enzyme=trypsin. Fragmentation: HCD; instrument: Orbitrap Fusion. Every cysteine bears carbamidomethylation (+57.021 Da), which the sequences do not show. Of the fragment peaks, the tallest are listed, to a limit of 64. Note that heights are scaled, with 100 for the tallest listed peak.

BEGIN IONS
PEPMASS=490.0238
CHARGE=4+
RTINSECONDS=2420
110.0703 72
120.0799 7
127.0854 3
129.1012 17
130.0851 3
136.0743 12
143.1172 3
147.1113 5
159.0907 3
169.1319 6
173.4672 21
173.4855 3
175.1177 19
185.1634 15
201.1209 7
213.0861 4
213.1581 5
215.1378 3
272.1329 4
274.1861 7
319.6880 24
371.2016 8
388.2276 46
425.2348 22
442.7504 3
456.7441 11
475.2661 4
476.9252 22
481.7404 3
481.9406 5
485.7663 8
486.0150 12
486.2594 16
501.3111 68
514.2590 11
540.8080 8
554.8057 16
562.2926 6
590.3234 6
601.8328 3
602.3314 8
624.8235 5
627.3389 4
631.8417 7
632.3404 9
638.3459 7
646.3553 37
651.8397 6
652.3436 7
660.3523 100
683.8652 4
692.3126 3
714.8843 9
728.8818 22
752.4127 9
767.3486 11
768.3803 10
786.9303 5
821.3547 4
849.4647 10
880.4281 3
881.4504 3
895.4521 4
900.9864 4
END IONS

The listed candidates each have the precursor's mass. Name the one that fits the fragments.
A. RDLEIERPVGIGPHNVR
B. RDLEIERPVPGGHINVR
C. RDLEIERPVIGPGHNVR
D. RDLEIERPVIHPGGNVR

RDLEIERPVPGGHINVR, option B.

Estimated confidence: very strong
Peak labels: 660.3523 b12++, 110.0703 H immonium, 501.3111 y4, 388.2276 y3, 319.6880 y5++, 425.2348 y8++, 728.8818 b13++, 175.1177 y1, 554.8057 b9++, 486.2594 b13+++, 486.0150 prec-NH3++++ M+1, 456.7441 b7++, 514.2590 b4, 849.4647 y8, 632.3404 b11++ M+1, 752.4127 y7, 485.7663 prec-NH3++++, 371.2016 y3-NH3, 274.1861 y2, 631.8417 b11++, 652.3436 b12-NH3++ M+1, 651.8397 b12-NH3++, 481.9406 y13+++, 786.9303 y14++, 627.3389 b5, 272.1329 b2, 895.4521 b7-NH3, 900.9864 y16++